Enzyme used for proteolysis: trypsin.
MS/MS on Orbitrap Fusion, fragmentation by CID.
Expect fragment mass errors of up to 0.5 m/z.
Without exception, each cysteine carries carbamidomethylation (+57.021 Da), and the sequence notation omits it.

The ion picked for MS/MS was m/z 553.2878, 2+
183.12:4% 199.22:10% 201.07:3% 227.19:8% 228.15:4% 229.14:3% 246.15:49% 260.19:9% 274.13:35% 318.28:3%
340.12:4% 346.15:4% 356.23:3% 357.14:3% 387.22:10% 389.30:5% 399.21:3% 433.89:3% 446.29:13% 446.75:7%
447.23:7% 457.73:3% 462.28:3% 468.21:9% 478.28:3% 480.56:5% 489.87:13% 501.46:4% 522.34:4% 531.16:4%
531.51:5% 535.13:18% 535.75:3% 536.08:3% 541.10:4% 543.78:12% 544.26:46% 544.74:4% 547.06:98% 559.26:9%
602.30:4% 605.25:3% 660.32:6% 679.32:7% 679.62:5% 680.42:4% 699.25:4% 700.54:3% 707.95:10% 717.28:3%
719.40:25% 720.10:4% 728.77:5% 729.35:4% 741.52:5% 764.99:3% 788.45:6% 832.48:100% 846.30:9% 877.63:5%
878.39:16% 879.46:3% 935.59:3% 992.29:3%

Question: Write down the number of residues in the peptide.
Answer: Length: 9 residues.

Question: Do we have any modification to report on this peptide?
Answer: The answer is no.

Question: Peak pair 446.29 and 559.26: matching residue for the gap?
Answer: The spacing of 112.97 matches leucine or isoleucine (L/I), whose residue mass is 113.08.

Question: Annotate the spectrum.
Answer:
- y2, 260.19
- y3, 389.30
- y4, 446.29
- y5, 559.26
- y6, 719.40
- y7, 832.48
- b2, 274.13
- b3, 387.22
- b4, 547.06
- b5, 660.32
- b6, 717.28
- b7, 846.30
- b6-H2O, 699.25
- a2, 246.15
- prec-H2O^2, 544.26

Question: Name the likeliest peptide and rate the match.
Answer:
  CILCIGELK | 0.99

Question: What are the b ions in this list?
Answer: b2, b3, b4, b5, b6 and b7.

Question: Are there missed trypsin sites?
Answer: No site was missed.

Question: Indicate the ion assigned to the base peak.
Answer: m/z 832.48, ion y7, the last 7 residues (LCIGELK), charge 1+.

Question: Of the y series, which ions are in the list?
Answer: y2, y3, y4, y5, y6 and y7.